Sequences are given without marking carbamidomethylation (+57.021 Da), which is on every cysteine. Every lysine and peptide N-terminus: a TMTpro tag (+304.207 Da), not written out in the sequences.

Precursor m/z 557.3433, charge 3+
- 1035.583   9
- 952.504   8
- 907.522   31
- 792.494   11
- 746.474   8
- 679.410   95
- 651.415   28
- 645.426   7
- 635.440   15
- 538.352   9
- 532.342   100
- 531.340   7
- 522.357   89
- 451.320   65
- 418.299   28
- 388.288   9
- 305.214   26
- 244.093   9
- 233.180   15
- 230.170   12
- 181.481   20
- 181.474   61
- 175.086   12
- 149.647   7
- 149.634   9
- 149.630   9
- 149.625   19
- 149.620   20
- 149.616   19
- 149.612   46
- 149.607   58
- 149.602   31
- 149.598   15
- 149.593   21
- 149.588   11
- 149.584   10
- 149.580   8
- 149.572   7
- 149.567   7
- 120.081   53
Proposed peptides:
1. LNFLDQIAK	99%
Mods: only the fixed ones | Chemical formula: C65[13C]14H130N14[15N]4O20 | Precursor error: +1.2 ppm
Ions assigned: 532.342 b2; 679.410 b3; 522.357 y2; 451.320 y1; 120.081 imm(F); 907.522 b5; 651.415 a3; 418.299 b1; 305.214 whole tag; 635.440 y3; 792.494 b4; 244.093 int. DQ; 1035.583 b6; 746.474 y4-NH3

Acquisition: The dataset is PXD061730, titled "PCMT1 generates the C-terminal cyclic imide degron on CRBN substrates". Species listed for the study: Homo sapiens and Mus musculus. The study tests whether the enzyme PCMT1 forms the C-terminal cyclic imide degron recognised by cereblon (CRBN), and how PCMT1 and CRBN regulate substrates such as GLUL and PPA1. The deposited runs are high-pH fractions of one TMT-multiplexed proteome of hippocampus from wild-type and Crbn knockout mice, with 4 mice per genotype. Sample details: run type: fraction series; material: hippocampus; tmt channels: wild type and Crbn knockout mice (4 each); fraction: 7. Peptides were generated by digestion with trypsin. Spectra from Orbitrap Eclipse, fragmentation method HCD.